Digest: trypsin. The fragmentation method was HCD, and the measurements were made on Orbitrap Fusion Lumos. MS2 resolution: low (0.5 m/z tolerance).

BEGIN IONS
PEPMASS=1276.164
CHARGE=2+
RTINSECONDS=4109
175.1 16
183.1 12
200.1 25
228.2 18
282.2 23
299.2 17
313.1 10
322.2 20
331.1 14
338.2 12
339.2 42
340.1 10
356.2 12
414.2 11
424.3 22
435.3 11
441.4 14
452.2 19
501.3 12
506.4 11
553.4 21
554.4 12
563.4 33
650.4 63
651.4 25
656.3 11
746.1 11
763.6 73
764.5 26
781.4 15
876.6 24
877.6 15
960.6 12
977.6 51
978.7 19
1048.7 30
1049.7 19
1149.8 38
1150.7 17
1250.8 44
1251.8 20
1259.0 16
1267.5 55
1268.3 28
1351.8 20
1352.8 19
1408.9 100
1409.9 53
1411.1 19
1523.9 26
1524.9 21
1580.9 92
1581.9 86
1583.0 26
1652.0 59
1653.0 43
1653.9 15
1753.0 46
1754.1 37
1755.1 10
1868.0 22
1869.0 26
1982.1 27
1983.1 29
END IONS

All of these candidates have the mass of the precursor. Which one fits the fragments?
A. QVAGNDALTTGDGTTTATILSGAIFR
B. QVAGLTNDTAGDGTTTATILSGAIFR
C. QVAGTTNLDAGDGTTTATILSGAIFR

Answer: B

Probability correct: 99%
Fragment matches: [(175.1, "y1"), (200.1, "a2"), (228.2, "b2"), (282.2, "b3-NH3"), (299.2, "b3"), (322.2, "y2"), (338.2, "b4-H2O"), (339.2, "b4-NH3"), (356.2, "b4"), (435.3, "y3"), (441.4, "a5"), (452.2, "b5-NH3"), (506.4, "y4"), (553.4, "b6-NH3"), (563.4, "y5"), (650.4, "y6"), (651.4, "y6 M+1"), (763.6, "y7"), (764.5, "y7 M+1"), (781.4, "b8-H2O"), (876.6, "y8"), (877.6, "y8 M+1"), (960.6, "y9-NH3"), (977.6, "y9"), (978.7, "y9 M+1"), (1048.7, "y10"), (1049.7, "y10 M+1"), (1149.8, "y11"), (1150.7, "y11 M+1"), (1250.8, "y12"), (1251.8, "y12 M+1"), (1267.5, "precursor-H2O++"), (1351.8, "y13"), (1352.8, "y13 M+1"), (1408.9, "y14"), (1409.9, "y14 M+1"), (1523.9, "y15"), (1524.9, "y15 M+1"), (1580.9, "y16"), (1581.9, "y16 M+1"), (1652.0, "y17"), (1653.0, "y17 M+1"), (1753.0, "y18"), (1754.1, "y18 M+1"), (1868.0, "y19"), (1869.0, "y19 M+1"), (1982.1, "y20"), (1983.1, "y20 M+1")]